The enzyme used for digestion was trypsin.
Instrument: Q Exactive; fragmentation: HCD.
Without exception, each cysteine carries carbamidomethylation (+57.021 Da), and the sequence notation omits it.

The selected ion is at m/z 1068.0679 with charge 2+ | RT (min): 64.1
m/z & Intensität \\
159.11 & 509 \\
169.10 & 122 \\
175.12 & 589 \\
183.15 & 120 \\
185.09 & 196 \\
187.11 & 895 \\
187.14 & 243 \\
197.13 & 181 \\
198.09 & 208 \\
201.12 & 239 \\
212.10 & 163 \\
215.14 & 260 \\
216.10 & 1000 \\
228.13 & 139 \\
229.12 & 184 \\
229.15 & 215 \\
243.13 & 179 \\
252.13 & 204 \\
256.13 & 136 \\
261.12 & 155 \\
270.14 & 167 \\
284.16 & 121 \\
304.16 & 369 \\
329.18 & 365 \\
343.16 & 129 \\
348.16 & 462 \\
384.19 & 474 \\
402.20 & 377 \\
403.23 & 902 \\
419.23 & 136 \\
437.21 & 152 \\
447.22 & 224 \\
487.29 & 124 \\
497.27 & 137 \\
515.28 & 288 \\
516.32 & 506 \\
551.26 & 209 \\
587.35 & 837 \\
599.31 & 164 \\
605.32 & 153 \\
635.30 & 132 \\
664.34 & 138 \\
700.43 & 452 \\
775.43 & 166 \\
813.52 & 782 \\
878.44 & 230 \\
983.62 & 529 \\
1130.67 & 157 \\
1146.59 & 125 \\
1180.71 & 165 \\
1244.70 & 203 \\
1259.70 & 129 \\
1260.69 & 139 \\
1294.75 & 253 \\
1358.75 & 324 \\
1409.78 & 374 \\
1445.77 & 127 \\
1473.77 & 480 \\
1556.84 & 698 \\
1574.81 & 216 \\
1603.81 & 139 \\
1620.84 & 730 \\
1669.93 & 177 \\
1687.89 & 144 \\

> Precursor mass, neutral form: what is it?
2134.121 Da, calculated as (m/z − 1.00728) × 2.

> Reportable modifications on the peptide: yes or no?
Yes. Mods: oxidation on M10.

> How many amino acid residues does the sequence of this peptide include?
Peptide length = 19 residues.

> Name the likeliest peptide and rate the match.
SVSQIFDNNM(+15.99)GILLAIVER
Assignment confidence: 99%

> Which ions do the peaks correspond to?
216.10 = int(SQ), 403.23 = y3, 187.11 = b2, 587.35 = y5, 813.52 = y7, 1620.84 = y14, 1556.84 = y14-CH4SO, 175.12 = y1, 983.62 = y9, 159.11 = a2, 516.32 = y4, 1473.77 = y13, 384.19 = b4-H2O, 700.43 = y6, 402.20 = b4, 1409.78 = y13-CH4SO, 304.16 = y2, 329.18 = int(SQI), 1358.75 = y12, 515.28 = b5, 1294.75 = y12-CH4SO, 201.12 = int(VE-CO), 198.09 = int(SQ-H2O), 1244.70 = y11, 229.12 = int(VE), 1669.93 = y15-CH4SO, 1180.71 = y11-CH4SO, 1130.67 = y10, 1603.81 = y14-NH3, 497.27 = b5-H2O, 256.13 = b3-H2O, 487.29 = a5, 169.10 = b2-H2O

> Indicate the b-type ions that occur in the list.
b2, b4 and b5.

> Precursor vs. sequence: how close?
The calculated value is m/z 1068.0619, and the resulting error is +5.6 ppm.

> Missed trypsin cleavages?
No.